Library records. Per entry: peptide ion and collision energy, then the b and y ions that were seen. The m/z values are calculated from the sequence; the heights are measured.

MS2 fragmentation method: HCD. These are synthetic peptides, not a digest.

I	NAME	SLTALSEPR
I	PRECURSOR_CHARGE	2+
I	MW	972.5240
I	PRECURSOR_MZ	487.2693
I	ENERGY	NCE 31
m/z:175.119 | rel:0.16 | ann:y1
m/z:201.123 | rel:1.00 | ann:b2
m/z:272.172 | rel:0.07 | ann:y2
m/z:301.169 | rel:0.01 | ann:y5 2+
m/z:302.171 | rel:0.22 | ann:b3
m/z:336.687 | rel:0.01 | ann:y6 2+
m/z:373.208 | rel:0.02 | ann:b4
m/z:387.211 | rel:0.01 | ann:y7 2+
m/z:401.214 | rel:0.01 | ann:y3
m/z:486.292 | rel:0.01 | ann:b5
m/z:601.330 | rel:0.06 | ann:y5
m/z:672.367 | rel:0.04 | ann:y6
m/z:773.415 | rel:0.08 | ann:y7

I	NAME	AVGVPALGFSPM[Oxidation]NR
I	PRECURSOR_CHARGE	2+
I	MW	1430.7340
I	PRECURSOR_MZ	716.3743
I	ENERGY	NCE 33
m/z:171.113 | rel:0.41 | ann:b2
m/z:175.119 | rel:0.09 | ann:y1
m/z:228.134 | rel:1.00 | ann:b3
m/z:289.162 | rel:0.02 | ann:y2
m/z:327.203 | rel:0.13 | ann:b4
m/z:424.255 | rel:0.01 | ann:b5
m/z:495.293 | rel:0.01 | ann:b6
m/z:533.250 | rel:0.12 | ann:y4
m/z:553.277 | rel:0.18 | ann:y10 2+
m/z:620.282 | rel:0.16 | ann:y5
m/z:767.350 | rel:0.11 | ann:y6
m/z:824.372 | rel:0.42 | ann:y7
m/z:937.456 | rel:0.19 | ann:y8
m/z:1008.493 | rel:0.12 | ann:y9
m/z:1105.546 | rel:0.93 | ann:y10
m/z:1261.636 | rel:0.03 | ann:y12

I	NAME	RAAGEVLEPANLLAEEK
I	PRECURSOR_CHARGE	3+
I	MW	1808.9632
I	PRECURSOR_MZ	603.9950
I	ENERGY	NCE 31
m/z:147.113 | rel:0.81 | ann:y1
m/z:203.103 | rel:0.12 | ann:y3 2+
m/z:276.155 | rel:0.26 | ann:y2
m/z:356.204 | rel:0.03 | ann:b4
m/z:405.198 | rel:0.34 | ann:y3
m/z:462.251 | rel:0.25 | ann:b9 2+
m/z:476.235 | rel:0.23 | ann:y4
m/z:485.247 | rel:0.45 | ann:b5
m/z:492.772 | rel:0.48 | ann:y9 2+
m/z:554.791 | rel:0.09 | ann:b11 2+
m/z:584.315 | rel:0.82 | ann:b6
m/z:589.319 | rel:0.23 | ann:y5
m/z:611.333 | rel:0.09 | ann:b12 2+
m/z:697.399 | rel:0.41 | ann:b7
m/z:702.403 | rel:0.19 | ann:y6
m/z:756.401 | rel:0.02 | ann:y14 2+
m/z:791.920 | rel:0.01 | ann:y15 2+
m/z:816.446 | rel:0.23 | ann:y7
m/z:826.442 | rel:0.51 | ann:b8
m/z:827.438 | rel:0.18 | ann:y16 2+
m/z:887.483 | rel:0.16 | ann:y8
m/z:984.536 | rel:1.00 | ann:y9
m/z:1108.575 | rel:0.13 | ann:b11
m/z:1113.579 | rel:0.05 | ann:y10

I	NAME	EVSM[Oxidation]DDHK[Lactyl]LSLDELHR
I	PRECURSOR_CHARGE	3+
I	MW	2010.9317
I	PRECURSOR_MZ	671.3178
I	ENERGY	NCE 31
m/z:156.593 | rel:0.01 | ann:y2 2+
m/z:175.119 | rel:1.00 | ann:y1
m/z:229.118 | rel:0.19 | ann:b2
m/z:277.656 | rel:0.05 | ann:y4 2+
m/z:312.178 | rel:0.30 | ann:y2
m/z:316.150 | rel:0.10 | ann:b3
m/z:335.169 | rel:0.22 | ann:y5 2+
m/z:391.711 | rel:0.09 | ann:y6 2+
m/z:425.262 | rel:0.31 | ann:y3
m/z:435.227 | rel:0.09 | ann:y7 2+
m/z:491.769 | rel:0.03 | ann:y8 2+
m/z:554.305 | rel:0.48 | ann:y4
m/z:578.213 | rel:0.04 | ann:b5
m/z:591.828 | rel:0.02 | ann:y9 2+
m/z:669.331 | rel:0.86 | ann:y5
m/z:717.870 | rel:0.19 | ann:y11 2+
m/z:775.384 | rel:0.27 | ann:y12 2+
m/z:782.416 | rel:0.45 | ann:y6
m/z:794.346 | rel:0.01 | ann:b13 2+
m/z:848.902 | rel:0.06 | ann:y13 2+
m/z:869.448 | rel:0.78 | ann:y7
m/z:892.418 | rel:0.71 | ann:y14 2+
m/z:919.417 | rel:0.01 | ann:b15 2+
m/z:941.952 | rel:0.05 | ann:y15 2+
m/z:982.532 | rel:0.39 | ann:y8
m/z:1143.499 | rel:0.02 | ann:b9
m/z:1182.648 | rel:0.13 | ann:y9
m/z:1230.531 | rel:0.08 | ann:b10
m/z:1319.707 | rel:0.02 | ann:y10

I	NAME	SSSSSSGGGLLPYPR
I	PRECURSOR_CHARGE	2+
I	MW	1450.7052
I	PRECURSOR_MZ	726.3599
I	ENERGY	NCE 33
m/z:175.071 | rel:0.19 | ann:b2
m/z:175.119 | rel:0.37 | ann:y1
m/z:272.172 | rel:0.27 | ann:y2
m/z:435.235 | rel:0.08 | ann:y3
m/z:532.288 | rel:1.00 | ann:y4
m/z:645.372 | rel:0.32 | ann:y5
m/z:758.456 | rel:0.06 | ann:y6
m/z:815.477 | rel:0.14 | ann:y7
m/z:872.499 | rel:0.31 | ann:y8
m/z:929.520 | rel:0.75 | ann:y9
m/z:1016.552 | rel:0.78 | ann:y10
m/z:1103.584 | rel:0.40 | ann:y11
m/z:1190.616 | rel:0.22 | ann:y12
m/z:1277.648 | rel:0.10 | ann:y13

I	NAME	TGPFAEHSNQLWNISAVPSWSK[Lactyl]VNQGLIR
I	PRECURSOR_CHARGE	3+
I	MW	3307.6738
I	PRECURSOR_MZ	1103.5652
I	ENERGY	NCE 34
m/z:159.076 | rel:0.02 | ann:b2
m/z:175.119 | rel:0.12 | ann:y1
m/z:288.203 | rel:0.04 | ann:y2
m/z:458.309 | rel:0.03 | ann:y4
m/z:535.239 | rel:0.07 | ann:b10 2+
m/z:586.367 | rel:0.03 | ann:y5
m/z:591.781 | rel:0.06 | ann:b11 2+
m/z:684.820 | rel:0.05 | ann:b12 2+
m/z:700.410 | rel:0.08 | ann:y6
m/z:728.899 | rel:0.06 | ann:y12 2+
m/z:740.336 | rel:0.03 | ann:b7
m/z:741.842 | rel:0.09 | ann:b13 2+
m/z:798.384 | rel:0.07 | ann:b14 2+
m/z:799.478 | rel:0.09 | ann:y7
m/z:827.368 | rel:0.03 | ann:b8
m/z:941.411 | rel:0.02 | ann:b9
m/z:999.595 | rel:0.06 | ann:y8
m/z:1069.470 | rel:0.13 | ann:b10
m/z:1086.627 | rel:0.16 | ann:y9
m/z:1155.551 | rel:0.02 | ann:b21 2+
m/z:1182.554 | rel:0.23 | ann:b11
m/z:1272.706 | rel:0.04 | ann:y10
m/z:1359.738 | rel:0.05 | ann:y11
m/z:1368.633 | rel:0.06 | ann:b12
m/z:1456.791 | rel:1.00 | ann:y12
m/z:1482.676 | rel:0.05 | ann:b13
m/z:1555.859 | rel:0.05 | ann:y13
m/z:1595.760 | rel:0.02 | ann:b14
m/z:1626.896 | rel:0.02 | ann:y14
m/z:1713.928 | rel:0.05 | ann:y15
m/z:1852.898 | rel:0.03 | ann:b17

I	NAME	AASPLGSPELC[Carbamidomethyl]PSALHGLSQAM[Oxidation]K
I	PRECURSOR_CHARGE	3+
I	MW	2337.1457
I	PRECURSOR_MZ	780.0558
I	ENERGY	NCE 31
m/z:143.081 | rel:0.63 | ann:b2
m/z:147.113 | rel:0.75 | ann:y1
m/z:230.114 | rel:0.52 | ann:b3
m/z:294.148 | rel:0.10 | ann:y2
m/z:327.166 | rel:0.05 | ann:b4
m/z:440.250 | rel:0.11 | ann:b5
m/z:497.272 | rel:0.49 | ann:b6
m/z:536.284 | rel:0.06 | ann:y10 2+
m/z:580.276 | rel:0.09 | ann:y5
m/z:584.304 | rel:0.06 | ann:b7
m/z:628.327 | rel:0.24 | ann:y12 2+
m/z:693.360 | rel:0.09 | ann:y6
m/z:750.381 | rel:1.00 | ann:y7
m/z:764.884 | rel:0.31 | ann:y14 2+
m/z:877.932 | rel:0.17 | ann:y16 2+
m/z:879.946 | rel:0.18 | ann:b18 2+
m/z:887.440 | rel:0.43 | ann:y8
m/z:923.483 | rel:0.02 | ann:b10
m/z:949.959 | rel:0.47 | ann:y18 2+
m/z:987.491 | rel:0.09 | ann:b20 2+
m/z:1071.562 | rel:0.02 | ann:y10
m/z:1180.567 | rel:0.10 | ann:b12
m/z:1255.646 | rel:0.98 | ann:y12
m/z:1588.779 | rel:0.06 | ann:b16

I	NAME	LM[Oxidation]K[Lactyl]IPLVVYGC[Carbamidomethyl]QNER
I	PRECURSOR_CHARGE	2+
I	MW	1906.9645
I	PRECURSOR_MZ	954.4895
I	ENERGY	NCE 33
m/z:175.119 | rel:0.20 | ann:y1
m/z:261.127 | rel:0.26 | ann:b2
m/z:304.162 | rel:0.04 | ann:y2
m/z:461.243 | rel:1.00 | ann:b3
m/z:574.327 | rel:0.07 | ann:b4
m/z:671.380 | rel:0.06 | ann:b5

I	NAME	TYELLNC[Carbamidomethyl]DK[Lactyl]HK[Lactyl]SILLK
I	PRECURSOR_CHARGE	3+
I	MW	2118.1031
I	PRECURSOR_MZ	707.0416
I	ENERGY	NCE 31
m/z:147.113 | rel:0.90 | ann:y1
m/z:187.144 | rel:0.04 | ann:y3 2+
m/z:260.197 | rel:0.40 | ann:y2
m/z:265.118 | rel:1.00 | ann:b2
m/z:373.281 | rel:0.17 | ann:y3
m/z:394.161 | rel:0.45 | ann:b3
m/z:455.790 | rel:0.02 | ann:y7 2+
m/z:486.365 | rel:0.07 | ann:y4
m/z:555.848 | rel:0.10 | ann:y8 2+
m/z:573.397 | rel:0.16 | ann:y5
m/z:673.806 | rel:0.06 | ann:b10 2+
m/z:773.513 | rel:0.13 | ann:y6
m/z:806.940 | rel:0.13 | ann:y12 2+
m/z:894.403 | rel:0.02 | ann:b7
m/z:910.572 | rel:0.15 | ann:y7
m/z:1110.688 | rel:0.03 | ann:y8
m/z:1225.715 | rel:0.09 | ann:y9

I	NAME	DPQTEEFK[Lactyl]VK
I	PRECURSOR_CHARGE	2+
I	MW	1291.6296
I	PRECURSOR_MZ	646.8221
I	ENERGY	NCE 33
m/z:147.113 | rel:0.40 | ann:y1
m/z:213.087 | rel:0.33 | ann:b2
m/z:246.181 | rel:0.18 | ann:y2
m/z:341.146 | rel:0.24 | ann:b3
m/z:442.193 | rel:0.06 | ann:b4
m/z:446.297 | rel:0.31 | ann:y3
m/z:524.235 | rel:0.03 | ann:b8 2+
m/z:589.309 | rel:0.16 | ann:y9 2+
m/z:593.366 | rel:0.35 | ann:y4
m/z:722.408 | rel:0.31 | ann:y5
m/z:851.451 | rel:0.45 | ann:y6
m/z:952.499 | rel:1.00 | ann:y7
m/z:1047.463 | rel:0.04 | ann:b8
m/z:1080.557 | rel:0.27 | ann:y8

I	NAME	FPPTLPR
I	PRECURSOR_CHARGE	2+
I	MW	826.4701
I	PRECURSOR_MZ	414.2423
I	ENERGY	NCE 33
m/z:175.119 | rel:0.22 | ann:y1
m/z:245.128 | rel:0.05 | ann:b2
m/z:272.172 | rel:0.10 | ann:y2
m/z:292.182 | rel:0.19 | ann:y5 2+
m/z:340.708 | rel:0.23 | ann:y6 2+
m/z:385.256 | rel:0.05 | ann:y3
m/z:486.303 | rel:0.11 | ann:y4
m/z:583.356 | rel:1.00 | ann:y5
m/z:680.409 | rel:0.05 | ann:y6

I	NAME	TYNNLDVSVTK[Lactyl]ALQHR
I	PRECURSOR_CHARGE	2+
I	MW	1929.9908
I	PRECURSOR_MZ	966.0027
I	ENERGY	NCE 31
m/z:175.119 | rel:1.00 | ann:y1
m/z:265.118 | rel:0.30 | ann:b2
m/z:312.178 | rel:0.40 | ann:y2
m/z:379.161 | rel:0.23 | ann:b3
m/z:493.204 | rel:0.09 | ann:b4
m/z:553.320 | rel:0.37 | ann:y4
m/z:556.315 | rel:0.27 | ann:y9 2+
m/z:624.358 | rel:0.21 | ann:y5
m/z:654.328 | rel:0.46 | ann:b11 2+
m/z:663.362 | rel:0.10 | ann:y11 2+
m/z:721.315 | rel:0.13 | ann:b6
m/z:776.926 | rel:0.30 | ann:y13 2+
m/z:820.384 | rel:0.08 | ann:b7
m/z:824.474 | rel:0.20 | ann:y6
m/z:833.947 | rel:0.13 | ann:y14 2+
m/z:925.521 | rel:0.23 | ann:y7
m/z:1024.590 | rel:0.06 | ann:y8
m/z:1111.622 | rel:0.40 | ann:y9
m/z:1210.690 | rel:0.14 | ann:y10
m/z:1325.717 | rel:0.47 | ann:y11
m/z:1756.886 | rel:0.03 | ann:b15

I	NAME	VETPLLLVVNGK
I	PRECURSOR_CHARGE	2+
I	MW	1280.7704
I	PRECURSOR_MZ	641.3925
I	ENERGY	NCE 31
m/z:147.113 | rel:0.27 | ann:y1
m/z:204.134 | rel:0.09 | ann:y2
m/z:229.118 | rel:1.00 | ann:b2
m/z:318.177 | rel:0.29 | ann:y3
m/z:330.166 | rel:0.20 | ann:b3
m/z:417.246 | rel:0.21 | ann:y4
m/z:427.219 | rel:0.05 | ann:b4
m/z:428.287 | rel:0.04 | ann:y8 2+
m/z:476.813 | rel:0.16 | ann:y9 2+
m/z:516.314 | rel:0.26 | ann:y5
m/z:527.337 | rel:0.07 | ann:y10 2+
m/z:540.303 | rel:0.11 | ann:b5
m/z:629.398 | rel:0.31 | ann:y6
m/z:653.387 | rel:0.01 | ann:b6
m/z:742.482 | rel:0.16 | ann:y7
m/z:766.471 | rel:0.01 | ann:b7
m/z:855.566 | rel:0.16 | ann:y8
m/z:865.539 | rel:0.04 | ann:b8
m/z:952.619 | rel:0.40 | ann:y9
m/z:1053.667 | rel:0.05 | ann:y10
m/z:1135.672 | rel:0.01 | ann:b11